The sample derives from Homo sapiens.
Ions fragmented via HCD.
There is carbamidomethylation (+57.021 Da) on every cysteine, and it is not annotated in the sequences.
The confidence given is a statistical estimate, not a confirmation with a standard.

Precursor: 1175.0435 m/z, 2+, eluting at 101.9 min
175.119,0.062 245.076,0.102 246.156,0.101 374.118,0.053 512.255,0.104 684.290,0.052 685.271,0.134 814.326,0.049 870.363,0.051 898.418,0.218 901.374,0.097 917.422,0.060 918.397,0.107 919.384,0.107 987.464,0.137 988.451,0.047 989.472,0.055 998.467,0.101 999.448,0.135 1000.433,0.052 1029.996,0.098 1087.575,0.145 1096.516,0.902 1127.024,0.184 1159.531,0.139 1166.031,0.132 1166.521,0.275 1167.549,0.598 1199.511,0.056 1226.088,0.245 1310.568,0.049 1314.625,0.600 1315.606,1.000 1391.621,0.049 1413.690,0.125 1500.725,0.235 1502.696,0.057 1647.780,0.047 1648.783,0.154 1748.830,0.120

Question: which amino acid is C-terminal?
Arginine, written R.

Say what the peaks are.
- y(1), 175.119
- y(2), 246.156
- y(4), 512.255
- y(8), 898.418
- y(9), 999.448
- y(10), 1096.516
- y(11), 1167.549
- y(12), 1314.625
- y(13), 1413.690
- y(14), 1500.725
- y(15), 1647.780
- y(16), 1748.830
- b(6)-H2O, 684.290
- b(6)-NH3, 685.271
- b(8)-H2O, 918.397
- precursor-H2O^2, 1166.031
- precursor-NH3^2, 1166.521
- internal-DE, 245.076
- internal-DEE, 374.118

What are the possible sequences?
QVDEETFSVFAPTPSAMHEAR
Confidence in the match: 0.99

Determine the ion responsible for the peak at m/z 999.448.
At m/z 999.448: y(9), corresponding to the last 9 residues (TPSAMHEAR), charge 1+.